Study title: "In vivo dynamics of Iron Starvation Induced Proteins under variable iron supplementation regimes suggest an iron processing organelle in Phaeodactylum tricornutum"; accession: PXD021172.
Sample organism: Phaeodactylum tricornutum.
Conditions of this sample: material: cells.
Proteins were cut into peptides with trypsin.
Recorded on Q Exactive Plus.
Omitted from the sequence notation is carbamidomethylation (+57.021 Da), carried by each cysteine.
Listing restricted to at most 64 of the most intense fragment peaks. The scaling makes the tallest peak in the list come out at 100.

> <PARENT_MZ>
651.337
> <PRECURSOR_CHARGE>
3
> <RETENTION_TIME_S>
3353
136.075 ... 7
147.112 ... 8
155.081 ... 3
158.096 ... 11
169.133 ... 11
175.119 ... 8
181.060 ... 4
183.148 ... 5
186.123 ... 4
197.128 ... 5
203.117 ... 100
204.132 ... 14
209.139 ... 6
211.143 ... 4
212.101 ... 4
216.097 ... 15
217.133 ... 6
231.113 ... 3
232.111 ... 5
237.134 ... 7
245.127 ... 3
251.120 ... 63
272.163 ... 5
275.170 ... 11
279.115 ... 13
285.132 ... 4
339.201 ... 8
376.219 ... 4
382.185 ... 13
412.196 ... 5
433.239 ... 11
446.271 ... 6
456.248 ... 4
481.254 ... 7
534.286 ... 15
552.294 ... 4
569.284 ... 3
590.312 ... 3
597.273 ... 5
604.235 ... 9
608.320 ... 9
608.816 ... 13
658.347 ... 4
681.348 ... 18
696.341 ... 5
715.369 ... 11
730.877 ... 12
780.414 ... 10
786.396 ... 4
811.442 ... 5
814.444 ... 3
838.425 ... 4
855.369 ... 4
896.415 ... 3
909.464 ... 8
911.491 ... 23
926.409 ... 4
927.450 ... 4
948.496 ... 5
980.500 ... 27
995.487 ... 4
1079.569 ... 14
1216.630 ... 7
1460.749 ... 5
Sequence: CVDTGAPIQVPVGPDTLGR, 90%
Modifications: only the fixed ones | Elemental formula: C83H138N24O28S | Monoisotopic mass: 1950.9833 Da | Explained intensity: 12% | Bonds covered: 7 of 18 | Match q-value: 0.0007 | Taxon: Phaeodactylum tricornutum | Measured neutral mass: 1950.989 Da
Peak labels:
mz,ion
911.491,y9
715.369,y7
604.235,b6
175.119,y1
446.271,y4
232.111,a2
838.425,y17-NH3++
658.347,y6
456.248,y9++
814.444,y8